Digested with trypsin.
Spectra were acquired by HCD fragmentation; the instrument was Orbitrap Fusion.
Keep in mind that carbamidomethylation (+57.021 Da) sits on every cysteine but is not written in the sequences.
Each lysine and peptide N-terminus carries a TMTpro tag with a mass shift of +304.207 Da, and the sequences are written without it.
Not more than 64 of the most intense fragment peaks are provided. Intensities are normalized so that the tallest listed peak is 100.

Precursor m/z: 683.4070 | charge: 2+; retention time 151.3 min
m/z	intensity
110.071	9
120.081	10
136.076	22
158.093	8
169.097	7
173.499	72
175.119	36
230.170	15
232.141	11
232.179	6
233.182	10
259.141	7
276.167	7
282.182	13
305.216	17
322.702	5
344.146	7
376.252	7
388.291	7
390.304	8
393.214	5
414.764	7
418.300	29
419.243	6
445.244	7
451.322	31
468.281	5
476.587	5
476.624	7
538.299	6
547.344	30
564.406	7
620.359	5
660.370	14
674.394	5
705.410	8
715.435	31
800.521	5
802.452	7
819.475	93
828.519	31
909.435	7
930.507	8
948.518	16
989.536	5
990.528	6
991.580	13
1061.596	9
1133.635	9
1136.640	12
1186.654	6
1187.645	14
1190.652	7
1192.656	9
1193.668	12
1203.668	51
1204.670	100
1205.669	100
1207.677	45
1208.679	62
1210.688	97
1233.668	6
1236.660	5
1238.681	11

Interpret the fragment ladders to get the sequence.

Charge 2+ and m/z 683.4070 put the neutral mass of the precursor at 1364.799 Da.

For the y series, read from the C-terminus and start from water plus a proton (19.018):
y1 175.119: +156.101 = R
y2 276.167: +101.048 = T
y4 538.299: +262.132 = tentatively V + Y, order unknown
y(n) 819.475: +281.176 = an open gap
y(n) 948.518: +129.043 = E
Last y ion to whole peptide (MH+): 417.29 = L/I with the terminal +304.21

b-ion series, N-terminus onward, starting at 1.007 (a proton):
b1 418.300: +417.293 = L/I with the terminal +304.21
b2 547.344: +129.044 = E
b4 715.435: +168.091 = tentatively A + P, order unknown
b5 828.519: +113.084 = L/I
b6 991.580: +163.061 = Y
Difference between MH+ less water and the last b ion: 356.22 = an open gap

Between the cleavages of b 991.580 and y 276.167, by the precursor mass: 99.07 = V

What the steps support is LE{168.091}LYVTR; they leave the rest open. L = Leu or Ile.

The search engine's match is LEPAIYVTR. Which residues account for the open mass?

168.091 Da is PA, whose residues add up to 168.090.
The peptide's calculated mass is 1364.799 Da.

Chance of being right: 99%
Fragment matches: y1 175.119, y2 276.167, y4 538.299, y7 819.475, y8 948.518, b1 418.300, b2 547.344, b4 715.435, b5 828.519, b6 991.580, y1-17 158.093, y2-17 259.141, y7-17 802.452, y8-18 930.507, a1 390.304, a5 800.521, internal PAI 282.182, internal PAIY 445.244, Y immonium 136.076, tag ion 305.216